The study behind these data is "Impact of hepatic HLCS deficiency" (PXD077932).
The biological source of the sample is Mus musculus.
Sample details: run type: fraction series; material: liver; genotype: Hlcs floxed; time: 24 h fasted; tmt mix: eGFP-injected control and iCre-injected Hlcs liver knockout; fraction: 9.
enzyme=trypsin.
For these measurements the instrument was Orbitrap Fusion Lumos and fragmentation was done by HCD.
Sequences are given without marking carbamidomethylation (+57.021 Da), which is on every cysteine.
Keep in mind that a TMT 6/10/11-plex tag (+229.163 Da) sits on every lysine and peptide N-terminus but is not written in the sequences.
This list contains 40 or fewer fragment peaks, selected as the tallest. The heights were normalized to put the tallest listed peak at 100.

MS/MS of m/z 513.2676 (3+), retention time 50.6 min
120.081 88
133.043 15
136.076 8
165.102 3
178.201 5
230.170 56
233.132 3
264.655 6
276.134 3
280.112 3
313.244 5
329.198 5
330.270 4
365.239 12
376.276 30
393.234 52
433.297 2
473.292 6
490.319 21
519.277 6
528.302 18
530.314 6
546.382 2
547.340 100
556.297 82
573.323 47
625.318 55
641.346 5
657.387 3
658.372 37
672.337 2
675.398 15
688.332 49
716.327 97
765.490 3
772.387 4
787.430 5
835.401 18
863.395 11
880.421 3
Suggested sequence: YYCFQGNK 99%
Mods: only the fixed ones
Formula: C65[13C]8H106N14[15N]2O18S
Share of listed intensity explained: 81%
Bond coverage: 7 of 7
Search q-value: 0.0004
Neutral mass: 1536.781 Da
Order not fixed by the main ion series: none
Matched peaks: immonium F 120.08, immonium C(cam) 133.04, immonium Y 136.08, intact tag 230.17, int FQ 276.13, a1 365.24, y1 376.28, b1 393.23, y2-17 473.29, y2 490.32, a2 528.30, y3-17 530.31, y3 547.34, b2 556.30, y4-18 657.39, y4-17 658.37, y4 675.40, a3 688.33, b3 716.33, a4 835.40, b4 863.40